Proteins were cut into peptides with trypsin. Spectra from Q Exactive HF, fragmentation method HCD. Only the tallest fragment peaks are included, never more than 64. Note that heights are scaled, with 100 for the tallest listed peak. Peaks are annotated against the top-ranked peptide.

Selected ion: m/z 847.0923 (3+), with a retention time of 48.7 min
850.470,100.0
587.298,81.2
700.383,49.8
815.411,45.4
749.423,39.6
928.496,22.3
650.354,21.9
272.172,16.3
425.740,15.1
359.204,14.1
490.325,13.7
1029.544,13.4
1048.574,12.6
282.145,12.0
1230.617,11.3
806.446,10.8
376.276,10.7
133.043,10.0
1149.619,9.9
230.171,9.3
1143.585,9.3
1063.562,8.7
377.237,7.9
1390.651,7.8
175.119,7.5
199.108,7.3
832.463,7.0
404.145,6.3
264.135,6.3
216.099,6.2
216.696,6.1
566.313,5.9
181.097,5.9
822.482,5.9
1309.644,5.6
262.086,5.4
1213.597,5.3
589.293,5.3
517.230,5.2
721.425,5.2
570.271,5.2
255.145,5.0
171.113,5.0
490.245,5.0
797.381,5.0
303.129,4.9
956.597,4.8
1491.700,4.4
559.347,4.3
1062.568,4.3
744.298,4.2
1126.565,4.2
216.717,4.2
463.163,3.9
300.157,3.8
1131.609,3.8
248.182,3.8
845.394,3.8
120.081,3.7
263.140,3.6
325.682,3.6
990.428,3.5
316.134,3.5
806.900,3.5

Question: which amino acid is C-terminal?
The residue is arginine (R).

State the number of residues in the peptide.
Number of residues: 20.

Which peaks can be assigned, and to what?
175.12 (y1), 272.17 (y2), 359.20 (y3), 490.25 (y4), 587.30 (y5), 700.38 (y6), 815.41 (y7), 928.50 (y8), 1029.54 (y9), 1143.59 (y10), 1230.62 (y11), 1390.65 (y12), 1491.70 (y13), 845.39 (y15++), 377.24 (b1), 490.33 (b2), 650.35 (b3), 749.42 (b4), 850.47 (b5), 1048.57 (b7), 1149.62 (b8), 1309.64 (b9), 255.15 (y2-NH3), 570.27 (y5-NH3), 1126.57 (y10-NH3), 1213.60 (y11-NH3), 832.46 (b5-H2O), 1131.61 (b8-H2O), 721.43 (a4), 822.48 (a5), 171.11 (TP-CO internal), 181.10 (TP-H2O internal), 199.11 (TP internal), 216.10 (NT internal), 262.09 (TC[Carbamidomethyl] internal), 282.15 (TPT-H2O internal), 300.16 (TPT internal), 303.13 (SNT internal), 316.13 (PMS internal), 463.16 (TC[Carbamidomethyl]SN internal), 120.08 (imm(F)), 133.04 (imm(C(cam))), 230.17 (cleaved tag)

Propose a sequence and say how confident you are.
[TMT6plex]-FIC[Carbamidomethyl]VTPTTC[Carbamidomethyl]SNTIDLPMSPR
Estimated confidence: 99%

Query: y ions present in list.
y1, y2, y3, y4, y5, y6, y7, y8, y9, y10, y11, y12, y13 and y15.